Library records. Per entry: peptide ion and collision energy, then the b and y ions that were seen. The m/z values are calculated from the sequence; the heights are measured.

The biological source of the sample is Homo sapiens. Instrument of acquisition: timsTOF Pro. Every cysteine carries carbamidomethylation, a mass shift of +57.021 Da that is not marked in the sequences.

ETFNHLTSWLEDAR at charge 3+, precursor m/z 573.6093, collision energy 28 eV
246.156 47 y2
361.183 54 y3
490.226 100 y4
492.209 30 b4
603.310 37 y5
629.268 49 b5
671.331 68 y11^2+
737.336 28 b12^2+
744.865 37 y12^2+
789.389 34 y6
795.389 35 y13^2+
843.400 29 b7
876.421 36 y7
930.432 42 b8
1090.553 52 y9

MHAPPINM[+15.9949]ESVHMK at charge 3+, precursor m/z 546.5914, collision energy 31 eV
269.107 100 b2
278.153 68 y2
340.144 68 b3
415.212 46 y3
437.197 49 b4
534.249 35 b5
647.333 42 b6
649.815 70 y11^2+
730.355 32 y6
877.391 29 y7
908.412 46 b8
991.434 31 y8
1201.570 69 y10

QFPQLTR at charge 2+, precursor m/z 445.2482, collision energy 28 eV
373.187 27 b3
389.251 32 y3
517.309 33 y4
614.362 100 y5
715.377 12 b6
761.430 24 y6

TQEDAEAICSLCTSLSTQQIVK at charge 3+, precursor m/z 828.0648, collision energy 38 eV
230.114 25 b2
246.181 86 y2
359.156 55 b3
474.183 37 b4
487.324 55 y4
615.382 100 y5
674.263 34 b6
716.430 29 y6
745.300 16 b7
803.462 78 y7
812.905 94 y14^2+
858.384 48 b8
916.546 53 y8
969.487 30 y17^2+
1003.578 64 y9
1018.415 53 b9
1104.626 65 y10
1105.447 26 b10
1218.531 36 b11
1264.657 53 y11
1479.609 39 b13

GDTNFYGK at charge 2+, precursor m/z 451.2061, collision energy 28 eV
204.134 88 y2
274.103 100 b3
367.198 83 y3
388.146 30 b4
514.266 51 y4
628.309 33 y5
729.357 30 y6

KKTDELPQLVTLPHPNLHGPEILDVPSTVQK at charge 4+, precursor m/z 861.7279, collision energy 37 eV
406.729 96 b7^2+
473.272 46 b4
527.301 53 b9^2+
576.835 93 b10^2+
627.359 77 b11^2+
659.372 53 y6
663.369 71 y12^2+
691.880 69 y13^2+
715.398 56 b6
758.441 74 y7
800.956 73 b14^2+
812.451 26 b7
873.468 68 y8
922.499 61 y17^2+
940.510 39 b8
986.552 48 y9
1031.576 59 b18^2+
1039.555 80 y19^2+
1053.594 51 b9
1060.087 65 b19^2+
1096.097 53 y20^2+
1099.636 73 y10
1196.155 92 y22^2+
1535.832 100 b28^2+